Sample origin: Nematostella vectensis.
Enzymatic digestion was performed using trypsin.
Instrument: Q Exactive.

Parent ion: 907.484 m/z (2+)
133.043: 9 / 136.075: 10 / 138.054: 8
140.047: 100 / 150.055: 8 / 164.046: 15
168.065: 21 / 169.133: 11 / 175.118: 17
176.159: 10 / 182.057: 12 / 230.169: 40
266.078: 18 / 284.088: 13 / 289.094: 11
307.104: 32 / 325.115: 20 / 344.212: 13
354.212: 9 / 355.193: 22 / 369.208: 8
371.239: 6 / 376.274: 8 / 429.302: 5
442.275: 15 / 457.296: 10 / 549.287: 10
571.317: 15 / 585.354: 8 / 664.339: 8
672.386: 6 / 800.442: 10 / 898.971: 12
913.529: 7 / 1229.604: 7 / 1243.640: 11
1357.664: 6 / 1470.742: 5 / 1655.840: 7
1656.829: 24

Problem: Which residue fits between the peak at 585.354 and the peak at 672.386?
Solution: The distance between the peaks is 87.032, which fits the residue mass of serine (S), 87.032.

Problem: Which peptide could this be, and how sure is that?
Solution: [TMT6plex]-NLQSQISQDEAPVR 99%

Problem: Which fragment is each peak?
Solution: y1 175.12 | cleaved tag 230.17 | b1 344.21 | y3-17 354.21 | y3 371.24 | a2 429.30 | y4 442.28 | b2 457.30 | y5 571.32 | b3 585.35 | b4 672.39 | b5 800.44 | precursor-17^2+ 898.97 | b6 913.53 | y11 1229.60 | b9 1243.64 | y12 1357.66 | y13 1470.74